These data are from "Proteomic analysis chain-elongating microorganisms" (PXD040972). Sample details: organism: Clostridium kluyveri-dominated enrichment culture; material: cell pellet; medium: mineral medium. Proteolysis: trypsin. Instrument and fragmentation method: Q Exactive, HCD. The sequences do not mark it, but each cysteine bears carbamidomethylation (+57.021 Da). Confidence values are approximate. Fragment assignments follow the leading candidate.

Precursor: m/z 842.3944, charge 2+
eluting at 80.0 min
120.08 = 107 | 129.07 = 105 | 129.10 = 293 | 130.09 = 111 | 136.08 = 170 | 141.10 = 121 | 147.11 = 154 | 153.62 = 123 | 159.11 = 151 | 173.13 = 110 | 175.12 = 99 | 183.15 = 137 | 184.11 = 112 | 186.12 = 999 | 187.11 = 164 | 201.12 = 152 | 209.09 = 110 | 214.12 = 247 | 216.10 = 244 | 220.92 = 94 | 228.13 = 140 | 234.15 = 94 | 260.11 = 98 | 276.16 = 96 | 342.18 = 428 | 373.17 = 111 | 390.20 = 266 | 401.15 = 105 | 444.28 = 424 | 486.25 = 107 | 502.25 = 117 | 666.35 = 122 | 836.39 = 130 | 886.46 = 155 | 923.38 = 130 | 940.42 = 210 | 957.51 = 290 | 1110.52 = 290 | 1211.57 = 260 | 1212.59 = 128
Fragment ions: 186.12 a2 | 342.18 b3 | 129.10 y1-18 | 1110.52 y9 | 390.20 y3 | 1211.57 y10 | 214.12 b2 | 940.42 y7 | 136.08 immonium Y | 147.11 y1 | 228.13 int VQ | 666.35 y5 | 130.09 y1-17 | 373.17 y3-17 | 260.11 int QM | 276.16 y2
Proposed peptide: NVQMTGINCYLNEK
Confidence: 99%
Modifications: only the fixed ones | Elemental formula: C70H114N20O24S2 | Theoretical neutral mass: 1682.7756 Da | Explained intensity: 53% | Measured neutral mass: 1682.774 Da